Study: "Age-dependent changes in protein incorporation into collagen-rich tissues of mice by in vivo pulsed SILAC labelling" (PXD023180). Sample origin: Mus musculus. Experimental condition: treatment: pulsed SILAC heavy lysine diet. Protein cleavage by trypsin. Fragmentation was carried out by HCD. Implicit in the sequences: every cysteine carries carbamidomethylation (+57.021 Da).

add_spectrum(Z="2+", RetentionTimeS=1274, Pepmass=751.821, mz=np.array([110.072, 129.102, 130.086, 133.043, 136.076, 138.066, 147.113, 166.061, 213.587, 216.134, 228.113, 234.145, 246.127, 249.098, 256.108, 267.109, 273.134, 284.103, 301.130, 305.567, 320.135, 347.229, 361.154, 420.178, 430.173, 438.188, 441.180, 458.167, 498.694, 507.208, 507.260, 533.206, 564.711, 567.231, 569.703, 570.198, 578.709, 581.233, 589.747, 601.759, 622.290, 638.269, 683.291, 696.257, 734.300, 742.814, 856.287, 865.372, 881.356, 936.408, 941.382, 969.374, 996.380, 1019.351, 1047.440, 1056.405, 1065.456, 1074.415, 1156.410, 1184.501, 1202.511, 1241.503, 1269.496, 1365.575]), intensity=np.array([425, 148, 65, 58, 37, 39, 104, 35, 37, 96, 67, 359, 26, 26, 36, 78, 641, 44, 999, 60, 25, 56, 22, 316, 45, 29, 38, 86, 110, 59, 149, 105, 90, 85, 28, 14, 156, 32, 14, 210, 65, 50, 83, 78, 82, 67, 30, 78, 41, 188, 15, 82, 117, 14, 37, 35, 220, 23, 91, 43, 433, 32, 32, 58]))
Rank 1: HYHEANEDCISK
Probability correct: 0.99
Matched intensity: 85%; Bond coverage: 10 of 11; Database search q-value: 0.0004; Protein match: C-type lectin domain family 3 member A (Clec3a, Q9EPW4); Position in protein: 87-98; Species: Mus musculus; Observed mass: 1501.627 Da
Peak assignments:
110.072 immonium H
129.102 y1-H2O
130.086 y1-NH3
133.043 immonium C(cam)
136.076 immonium Y
147.113 y1
216.134 y2-H2O
234.145 y2
249.098 int HE-H2O
267.109 int HE
273.134 a2
301.130 b2
347.229 y3
361.154 int CIS
420.178 b3-H2O
430.173 int YHE
438.188 b3
441.180 b7++
498.694 b8++
507.260 y4
567.231 b4
569.703 b9-H2O++
570.198 b9-NH3++
578.709 b9++
601.759 y10++
622.290 y5
638.269 b5
683.291 y11++
734.300 b6-H2O
742.814 parent-H2O++
865.372 y7
881.356 b7
936.408 y8
996.380 b8
1047.440 y9-H2O
1065.456 y9
1156.410 b9
1184.501 y10-H2O
1202.511 y10
1241.503 a10
1269.496 b10
1365.575 y11